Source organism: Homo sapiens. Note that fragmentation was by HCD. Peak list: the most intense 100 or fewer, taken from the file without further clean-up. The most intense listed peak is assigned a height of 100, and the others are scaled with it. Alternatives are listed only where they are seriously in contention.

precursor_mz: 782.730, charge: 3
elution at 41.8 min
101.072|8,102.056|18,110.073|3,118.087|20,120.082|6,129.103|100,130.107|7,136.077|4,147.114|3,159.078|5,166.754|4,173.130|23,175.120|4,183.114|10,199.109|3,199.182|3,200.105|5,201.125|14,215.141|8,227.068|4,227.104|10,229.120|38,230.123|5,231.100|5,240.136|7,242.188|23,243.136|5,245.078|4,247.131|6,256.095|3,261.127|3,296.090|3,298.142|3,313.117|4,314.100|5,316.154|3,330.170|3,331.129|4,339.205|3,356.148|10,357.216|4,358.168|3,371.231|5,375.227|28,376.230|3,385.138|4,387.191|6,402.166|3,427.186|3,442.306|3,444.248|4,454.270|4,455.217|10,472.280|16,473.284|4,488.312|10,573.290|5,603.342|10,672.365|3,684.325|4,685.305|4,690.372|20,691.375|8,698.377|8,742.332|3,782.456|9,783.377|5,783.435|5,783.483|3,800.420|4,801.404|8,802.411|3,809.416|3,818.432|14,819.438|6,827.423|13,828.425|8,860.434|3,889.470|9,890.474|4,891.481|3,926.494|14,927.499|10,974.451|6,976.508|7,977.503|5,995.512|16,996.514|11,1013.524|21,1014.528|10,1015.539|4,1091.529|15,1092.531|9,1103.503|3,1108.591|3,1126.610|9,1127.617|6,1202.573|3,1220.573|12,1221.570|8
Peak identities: imm. Q = 101.07, imm. E = 102.06, y1 = 118.09, internal SA = 159.08, internal SI-CO = 173.13, internal SI-H2O = 183.11, internal EP-CO = 199.11, internal AQ = 200.11, internal SI = 201.13, internal IE-CO = 215.14, internal ED-H2O = 227.07, internal EP = 227.10, y2-H2O = 229.12, y2-H2O 13C = 230.12, internal TE = 231.10, b2 = 242.19, internal IE = 243.14, internal ED = 245.08, y2 = 247.13, internal EVS-H2O = 298.14, internal QSD-H2O = 313.12, internal EVS = 316.15, internal SIE = 330.17, internal QSD = 331.13, internal EPE = 356.15, y3-H2O = 357.22, internal LKE = 371.23, y3 = 375.23, y3 13C = 376.23, internal DSAQ = 402.17, internal SDLK = 444.25, b4-H2O = 454.27, internal PEEV = 455.22, b4 = 472.28, b4 13C = 473.28, y4 = 488.31, y5 = 603.34, y6-H2O = 672.37, y6 = 690.37, y6 13C = 691.38, b6 = 698.38, y7-H2O = 800.42, y7-NH3 = 801.40, y7-NH3 13C = 802.41, b7-H2O = 809.42, y7 = 818.43, y7 13C = 819.44, b7 = 827.42, b7 13C = 828.43, y8 = 889.47, y8 13C = 890.47, y8 13C2 = 891.48, b8 = 926.49, b8 13C = 927.50, y9 = 976.51, y9 13C = 977.50, b9-H2O = 995.51, b9-H2O 13C = 996.51, b9 = 1013.52, b9 13C = 1014.53, b9 13C2 = 1015.54, y10 = 1091.53, y10 13C = 1092.53, b10-H2O = 1108.59, b10 = 1126.61, b10 13C = 1127.62, y11-H2O = 1202.57, y11 = 1220.57, y11 13C = 1221.57
Best hit: LKTEPEEVSIEDSAQSDLKEV [secure]
Modified residues: none
Chemical formula: C99H164N24O41
Monoisotopic mass: 2345.1486 Da
Observed mass: 2345.168 Da